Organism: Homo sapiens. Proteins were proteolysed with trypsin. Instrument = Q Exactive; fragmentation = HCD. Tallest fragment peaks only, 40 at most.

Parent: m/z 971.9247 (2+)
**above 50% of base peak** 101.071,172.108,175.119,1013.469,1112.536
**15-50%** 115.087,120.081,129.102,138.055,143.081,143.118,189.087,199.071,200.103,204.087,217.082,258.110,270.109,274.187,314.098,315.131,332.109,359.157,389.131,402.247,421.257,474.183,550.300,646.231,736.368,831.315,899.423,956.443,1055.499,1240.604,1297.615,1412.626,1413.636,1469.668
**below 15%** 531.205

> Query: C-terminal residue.
Arginine, written R.

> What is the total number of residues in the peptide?
Number of residues: 17.

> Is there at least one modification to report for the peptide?
Yes (carbamidomethylation on E13).

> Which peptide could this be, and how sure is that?
- AADTDGDGQVNYE[Carbamidomethyl]EFVR 0.85
- other 0.15

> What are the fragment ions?
101.071 -> Imm-Q; 115.087 -> a2+; 120.081 -> Imm-F; 143.081 -> b2+; 175.119 -> y1+; 189.087 -> int DT-CO; 199.071 -> int DT-H2O; 217.082 -> int DT; 258.110 -> b3+; 274.187 -> y2+; 314.098 -> int DTD-H2O; 332.109 -> int DTD; 359.157 -> b4+; 389.131 -> int DTDG; 421.257 -> y3+; 474.183 -> b5+; 531.205 -> b6+; 550.300 -> y4+; 646.231 -> b7+; 736.368 -> y5+; 831.315 -> b9+; 899.423 -> y6+; 1013.469 -> y7+; 1112.536 -> y8+; 1240.604 -> y9+; 1297.615 -> y10+; 1469.668 -> y12+

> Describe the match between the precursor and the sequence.
Error in ppm: +0.4 (calculated m/z 971.9243).